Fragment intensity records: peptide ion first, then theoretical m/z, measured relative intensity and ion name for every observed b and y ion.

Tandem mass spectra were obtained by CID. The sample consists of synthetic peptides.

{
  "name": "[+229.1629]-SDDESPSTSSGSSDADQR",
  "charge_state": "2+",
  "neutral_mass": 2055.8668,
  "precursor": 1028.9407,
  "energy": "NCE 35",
  "mz": [303.178, 317.202, 418.204, 432.229, 489.242, 547.256, 604.269, 647.779, 676.299, 691.301, 763.331, 778.333, 835.354, 860.383, 922.386, 947.416, 1009.418, 1048.463, 1110.466, 1135.495, 1197.498, 1222.527, 1279.549, 1294.551, 1366.581, 1381.583, 1453.613, 1510.625, 1568.640, 1625.652, 1639.677, 1740.679, 1754.704, 1882.762],
  "intensity": [36, 2, 2, 27, 30, 71, 3, 5, 28, 2, 28, 2, 7, 2, 6, 7, 7, 7, 5, 5, 4, 5, 4, 30, 4, 25, 2, 36, 50, 21, 3, 3, 100, 3],
  "assignment": ["y2", "b1", "y3", "b2", "y4", "b3", "y5", "y13²⁺", "b4", "y6", "b5", "y7", "y8", "b6", "y9", "b7", "y10", "b8", "y11", "b9", "y12", "b10", "b11", "y13", "b12", "y14", "b13", "y15", "b14", "y16", "b15", "y17", "b16", "b17"]
}

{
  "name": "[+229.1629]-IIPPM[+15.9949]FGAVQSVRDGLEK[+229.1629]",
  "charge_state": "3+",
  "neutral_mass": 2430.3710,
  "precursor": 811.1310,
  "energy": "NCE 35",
  "mz": [343.254, 376.276, 456.338, 675.424, 790.451, 878.984, 988.527, 1045.069, 1045.620],
  "intensity": [2, 1, 4, 2, 100, 3, 9, 1, 2],
  "assignment": ["b1", "y1", "b2", "y4", "y5", "b14²⁺", "y16²⁺", "y17²⁺", "y7"]
}

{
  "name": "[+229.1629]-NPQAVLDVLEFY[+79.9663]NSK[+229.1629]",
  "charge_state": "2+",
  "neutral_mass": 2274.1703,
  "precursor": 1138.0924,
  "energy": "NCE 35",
  "mz": [344.213, 376.276, 441.266, 463.308, 569.324, 577.351, 605.291, 640.362, 712.339, 739.430, 818.415, 820.380, 852.514, 853.934, 917.963, 966.490, 967.449, 1066.609, 1096.491, 1179.693, 1209.575, 1308.644, 1423.671, 1455.804, 1536.755, 1635.823, 1698.834, 1706.860, 1812.877, 1834.919, 1899.909, 1931.972],
  "intensity": [16, 14, 3, 13, 17, 6, 2, 23, 2, 36, 3, 16, 24, 12, 5, 16, 100, 44, 8, 25, 29, 76, 24, 13, 31, 13, 3, 8, 3, 4, 3, 30],
  "assignment": ["b1", "y1", "b2", "y2", "b3", "y3", "y7²⁺", "b4", "y9²⁺", "b5", "y11²⁺", "y4", "b6", "y12²⁺", "y13²⁺", "y14²⁺", "y5", "b8", "y6", "b9", "y7", "y8", "y9", "b11", "y10", "y11", "b12", "y12", "b13", "y13", "b14", "y14"]
}

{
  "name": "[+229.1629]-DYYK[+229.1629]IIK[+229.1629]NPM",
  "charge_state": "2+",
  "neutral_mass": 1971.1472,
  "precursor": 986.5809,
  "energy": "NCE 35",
  "mz": [345.197, 508.260, 571.337, 627.879, 651.423, 671.324, 718.412, 732.954, 806.508, 814.486, 831.496, 863.529, 912.055, 944.580, 1028.582, 1141.666, 1254.750, 1301.838, 1464.901, 1612.008, 1627.965, 1726.051],
  "intensity": [6, 3, 3, 3, 3, 4, 15, 5, 49, 49, 12, 100, 13, 11, 16, 18, 17, 5, 2, 2, 4, 2],
  "assignment": ["b1", "b2", "b5²⁺", "b6²⁺", "y7²⁺", "b3", "y4", "y8²⁺", "b7²⁺", "y9²⁺", "y5", "b8²⁺", "b9²⁺", "y6", "b4", "b5", "b6", "y7", "y8", "b7", "y9", "b8"]
}

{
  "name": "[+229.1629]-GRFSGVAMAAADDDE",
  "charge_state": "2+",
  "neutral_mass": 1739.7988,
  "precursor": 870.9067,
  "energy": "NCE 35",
  "mz": [287.192, 443.293, 452.764, 518.284, 553.803, 564.178, 589.321, 590.361, 624.840, 635.216, 677.393, 682.353, 706.253, 734.415, 739.867, 797.380, 833.483, 837.293, 904.520, 1007.399, 1035.561, 1106.598, 1177.635, 1248.672, 1363.699],
  "intensity": [2, 2, 6, 15, 23, 2, 25, 1, 16, 2, 1, 84, 2, 2, 83, 100, 8, 2, 8, 4, 10, 9, 8, 3, 1],
  "assignment": ["b1", "b2", "b7²⁺", "b8²⁺", "b9²⁺", "y5", "b10²⁺", "b3", "b11²⁺", "y6", "b4", "b12²⁺", "y7", "b5", "b13²⁺", "b14²⁺", "b6", "y8", "b7", "y10", "b8", "b9", "b10", "b11", "b12"]
}

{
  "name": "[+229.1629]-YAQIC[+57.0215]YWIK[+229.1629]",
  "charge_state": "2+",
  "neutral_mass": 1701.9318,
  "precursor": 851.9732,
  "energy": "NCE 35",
  "mz": [376.276, 393.234, 464.271, 489.360, 556.312, 592.329, 620.341, 675.439, 705.413, 838.502, 865.444, 998.533, 1028.507, 1111.617, 1214.587, 1239.676, 1310.713, 1327.671],
  "intensity": [89, 39, 43, 53, 2, 100, 2, 57, 69, 36, 32, 94, 49, 58, 63, 38, 66, 69],
  "assignment": ["y1", "b1", "b2", "y2", "y6²⁺", "b3", "y7²⁺", "y3", "b4", "y4", "b5", "y5", "b6", "y6", "b7", "y7", "y8", "b8"]
}

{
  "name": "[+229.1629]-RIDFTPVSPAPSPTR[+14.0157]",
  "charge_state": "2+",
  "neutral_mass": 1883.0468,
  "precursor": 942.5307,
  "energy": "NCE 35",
  "mz": [386.271, 387.235, 499.355, 511.785, 529.813, 571.320, 614.382, 642.357, 657.374, 739.410, 749.899, 761.451, 826.442, 848.467, 862.498, 925.510, 1022.563, 1058.620, 1123.611, 1145.652, 1242.704, 1270.679, 1313.741, 1385.706, 1497.826, 1498.790, 1695.927],
  "intensity": [7, 2, 3, 1, 100, 3, 53, 1, 2, 5, 4, 5, 6, 3, 6, 9, 15, 5, 8, 5, 1, 69, 12, 5, 4, 8, 3],
  "assignment": ["b1", "y3", "b2", "y10²⁺", "b7²⁺", "y5", "b3", "y6", "b10²⁺", "y7", "y14²⁺", "b4", "y8", "b14²⁺", "b5", "y9", "y10", "b7", "y11", "b8", "b9", "y12", "b10", "y13", "b12", "y14", "b14"]
}

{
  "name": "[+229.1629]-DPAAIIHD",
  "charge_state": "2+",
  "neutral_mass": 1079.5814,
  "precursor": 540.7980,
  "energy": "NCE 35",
  "mz": [271.104, 345.197, 368.703, 384.188, 442.250, 474.279, 497.272, 513.287, 584.324, 639.346, 697.408, 736.399, 810.492],
  "intensity": [37, 16, 12, 12, 1, 64, 9, 5, 13, 2, 42, 13, 100],
  "assignment": ["y2", "b1", "y7²⁺", "y3", "b2", "b7²⁺", "y4", "b3", "b4", "y6", "b5", "y7", "b6"]
}